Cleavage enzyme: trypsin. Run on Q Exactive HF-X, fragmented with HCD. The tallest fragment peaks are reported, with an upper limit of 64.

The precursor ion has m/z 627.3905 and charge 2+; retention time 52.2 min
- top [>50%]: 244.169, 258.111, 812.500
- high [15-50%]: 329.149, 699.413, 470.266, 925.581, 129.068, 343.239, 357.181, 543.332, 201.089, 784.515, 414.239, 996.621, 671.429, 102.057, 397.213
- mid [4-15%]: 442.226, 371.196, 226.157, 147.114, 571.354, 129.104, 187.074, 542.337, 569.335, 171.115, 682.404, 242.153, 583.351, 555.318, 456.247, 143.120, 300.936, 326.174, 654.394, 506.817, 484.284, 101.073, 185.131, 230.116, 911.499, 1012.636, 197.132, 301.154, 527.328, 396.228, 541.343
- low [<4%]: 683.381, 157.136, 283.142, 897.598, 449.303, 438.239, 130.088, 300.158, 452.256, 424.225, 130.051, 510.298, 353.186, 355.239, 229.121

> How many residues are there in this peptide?
It has 12 residues.

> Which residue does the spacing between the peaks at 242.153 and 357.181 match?
The gap comes to 115.028. The residue that fits is aspartate (D), residue mass 115.027.

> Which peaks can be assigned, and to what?
543.332 = y5 | 671.429 = y6 | 784.515 = y7 | 897.598 = y8 | 449.303 = y8^2 | 1012.636 = y9 | 506.817 = y9^2 | 542.337 = y10^2 | 171.115 = b2 | 242.153 = b3 | 357.181 = b4 | 470.266 = b5 | 583.351 = b6 | 654.394 = y6-17 | 452.256 = b5-18 | 143.120 = a2 | 300.158 = internal LAD

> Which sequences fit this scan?
GLADIIKPALSR
ID confidence: firm
Likely co-fragmented peptide: AGEALLQEVVPK (2+), giving 129.068 = b2 | 147.114 = y1 | 244.169 = y2 | 258.111 = b3 | 329.149 = b4 | 343.239 = y3 | 555.318 = b6 | 571.354 = y5 | 683.381 = b7 | 699.413 = y6 | 812.500 = y7 | 911.499 = b9 | 925.581 = y8 | 996.621 = y9